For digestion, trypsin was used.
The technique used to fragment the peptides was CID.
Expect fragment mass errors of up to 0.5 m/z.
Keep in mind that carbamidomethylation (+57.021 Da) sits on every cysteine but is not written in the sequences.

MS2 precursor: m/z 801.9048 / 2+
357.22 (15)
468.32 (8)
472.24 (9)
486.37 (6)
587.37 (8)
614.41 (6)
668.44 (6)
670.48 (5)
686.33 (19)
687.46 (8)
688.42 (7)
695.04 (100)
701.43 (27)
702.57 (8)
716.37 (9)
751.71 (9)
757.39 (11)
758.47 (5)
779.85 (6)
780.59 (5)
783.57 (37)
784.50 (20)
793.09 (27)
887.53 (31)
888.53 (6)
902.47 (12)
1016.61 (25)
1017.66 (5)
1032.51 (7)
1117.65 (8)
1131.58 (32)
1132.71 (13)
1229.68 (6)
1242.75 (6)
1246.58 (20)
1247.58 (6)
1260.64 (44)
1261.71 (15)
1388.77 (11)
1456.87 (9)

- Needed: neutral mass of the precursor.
  1601.795 Da, found by subtracting 1.00728 from the m/z and multiplying the difference by 2.

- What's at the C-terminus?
  The residue is lysine (K).

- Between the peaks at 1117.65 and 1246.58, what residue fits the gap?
  Gap: 128.93 | Match: glutamate (E) | Residue mass: 129.04

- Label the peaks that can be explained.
  357.22 -> y3 +PIK, 486.37 -> y4 +E, 614.41 -> y5 +Q, 701.43 -> y6 +S, 887.53 -> y7 +W, 1016.61 -> y8 +E, 1131.58 -> y9 +D, 1260.64 -> y10 +E, 1388.77 -> y11 +K, 695.04 -> y11++, 751.71 -> y12++ +L, 472.24 -> b4, 587.37 -> b5 +D, 716.37 -> b6 +E, 902.47 -> b7 +W, 1117.65 -> b9 +SQ, 1246.58 -> b10 +E, 1456.87 -> b12 +PI, 468.32 -> y4-H2O, 1242.75 -> y10-H2O, 1229.68 -> b10-NH3, 793.09 -> p-H2O++, 702.57 -> y6 isotope, 888.53 -> y7 isotope, 1017.66 -> y8 isotope, 1132.71 -> y9 isotope, 1247.58 -> b10 isotope, 1261.71 -> y10 isotope

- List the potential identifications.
  1. TLKEDEWSQEPIK (99%)